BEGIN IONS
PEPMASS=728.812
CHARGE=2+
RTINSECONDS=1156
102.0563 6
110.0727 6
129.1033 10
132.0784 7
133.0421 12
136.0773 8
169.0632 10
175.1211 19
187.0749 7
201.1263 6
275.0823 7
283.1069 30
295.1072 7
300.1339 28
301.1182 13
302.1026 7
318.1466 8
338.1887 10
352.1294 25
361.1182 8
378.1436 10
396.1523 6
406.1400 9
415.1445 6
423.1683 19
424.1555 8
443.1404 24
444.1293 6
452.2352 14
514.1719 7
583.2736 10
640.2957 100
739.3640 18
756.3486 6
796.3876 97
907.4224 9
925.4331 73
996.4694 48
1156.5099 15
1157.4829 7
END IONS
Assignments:
- a(1), 102.0563
- Y immonium, 136.0773
- b(2)-H2O, 169.0632
- y(1), 175.1211
- b(2), 187.0749
- int. NC[Carbamidomethyl], 275.0823
- b(3)-H2O, 283.1069
- b(3), 301.1182
- y(2), 338.1887
- b(4)-H2O, 443.1404
- y(3), 452.2352
- y(4), 583.2736
- y(5), 640.2957
- y(6), 739.3640
- y(7), 796.3876
- y(8)-H2O, 907.4224
- y(8), 925.4331
- y(9), 996.4694
- y(10), 1156.5099
Peptide call: EGNC[Carbamidomethyl]AEGVGMNYR (0.99)
Mods: carbamidomethylation on C4 | Calculated mass: 1455.5871 Da | Intensity explained: 72% | Bond coverage: 11 of 12 | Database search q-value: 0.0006 | Protein: Prothrombin (F2, P00735) | Measured neutral mass: 1455.609 Da | Termini: one end was not made by the enzyme

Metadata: Sample species: Homo sapiens. Protease for the digest: trypsin. Instrument: Q Exactive; fragmentation: HCD.